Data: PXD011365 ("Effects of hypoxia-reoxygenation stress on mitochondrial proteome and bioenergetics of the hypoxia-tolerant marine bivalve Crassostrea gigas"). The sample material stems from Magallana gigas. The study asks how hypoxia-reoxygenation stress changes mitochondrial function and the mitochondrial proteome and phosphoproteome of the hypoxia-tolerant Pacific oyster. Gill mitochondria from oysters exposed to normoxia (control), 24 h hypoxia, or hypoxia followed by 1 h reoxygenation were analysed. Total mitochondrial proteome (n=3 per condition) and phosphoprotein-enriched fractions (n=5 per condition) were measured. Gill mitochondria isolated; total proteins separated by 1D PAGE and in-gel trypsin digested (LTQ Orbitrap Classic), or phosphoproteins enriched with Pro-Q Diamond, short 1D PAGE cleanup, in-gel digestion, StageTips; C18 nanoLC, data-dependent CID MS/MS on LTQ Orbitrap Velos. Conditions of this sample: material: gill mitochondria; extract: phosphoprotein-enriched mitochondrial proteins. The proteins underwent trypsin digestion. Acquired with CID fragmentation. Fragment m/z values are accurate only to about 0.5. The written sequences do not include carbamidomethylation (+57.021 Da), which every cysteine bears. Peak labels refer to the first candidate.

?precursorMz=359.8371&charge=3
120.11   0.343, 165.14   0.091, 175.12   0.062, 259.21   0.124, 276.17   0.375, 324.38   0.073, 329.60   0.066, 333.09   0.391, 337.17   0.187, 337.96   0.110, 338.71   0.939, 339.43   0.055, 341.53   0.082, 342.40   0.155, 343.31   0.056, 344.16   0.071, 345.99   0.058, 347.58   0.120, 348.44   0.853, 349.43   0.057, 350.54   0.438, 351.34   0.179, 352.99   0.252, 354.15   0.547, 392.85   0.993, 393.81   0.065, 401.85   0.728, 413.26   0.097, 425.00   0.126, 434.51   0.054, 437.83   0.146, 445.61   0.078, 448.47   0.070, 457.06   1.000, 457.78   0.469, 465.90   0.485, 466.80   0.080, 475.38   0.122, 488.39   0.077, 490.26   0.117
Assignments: 413.26 = y3 +HEK, 337.17 = y5²⁺ +LM[Oxidation], 465.90 = y7²⁺ +QE, 333.09 = b5²⁺, 259.21 = b2-NH3 or y2-NH3, 276.17 = y2 or b2, 401.85 = y6²⁺ or b6²⁺, 354.15 = prec-H2O³⁺, 120.11 = imm F
Leading candidate: FQELM[Oxidation]HEK (confidence 0.80)